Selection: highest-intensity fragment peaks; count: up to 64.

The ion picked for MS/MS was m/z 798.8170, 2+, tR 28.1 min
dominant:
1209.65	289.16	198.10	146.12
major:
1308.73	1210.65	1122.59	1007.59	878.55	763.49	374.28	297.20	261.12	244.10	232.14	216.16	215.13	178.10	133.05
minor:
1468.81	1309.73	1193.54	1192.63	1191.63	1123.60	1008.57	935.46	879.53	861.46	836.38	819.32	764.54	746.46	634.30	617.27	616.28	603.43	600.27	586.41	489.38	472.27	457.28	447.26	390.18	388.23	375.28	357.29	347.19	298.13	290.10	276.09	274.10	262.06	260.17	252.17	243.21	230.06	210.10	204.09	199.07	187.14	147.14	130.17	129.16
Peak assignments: 260.17 y2 | 374.28 y3 | 489.38 y4 | 603.43 y5 | 763.49 y6 | 878.55 y7 | 1007.59 y8 | 1122.59 y9 | 1209.65 y10 | 1308.73 y11 | 1468.81 y12 | 289.16 b2 | 388.23 b3 | 243.21 y2-NH3 | 357.29 y3-NH3 | 472.27 y4-NH3 | 586.41 y5-NH3 | 746.46 y6-NH3 | 861.46 y7-NH3 | 1191.63 y10-H2O | 1192.63 y10-NH3 | 457.28 b4-H2O | 261.12 a2 | 447.26 a4 | 375.28 y3 isotope | 764.54 y6 isotope | 879.53 y7 isotope | 1008.57 y8 isotope | 1123.60 y9 isotope | 1193.54 y10-NH3 isotope | 1210.65 y10 isotope | 1309.73 y11 isotope
Match: [Carbamidomethyl]-AC[Carbamidomethyl]VSDEDC[Carbamidomethyl]NDNLK (0.75)
Neutral mass: 1595.619 Da

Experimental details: Proteins were cut into peptides with trypsin. Fragmentation technique: HCD. Fragment m/z values are accurate only to about 0.5.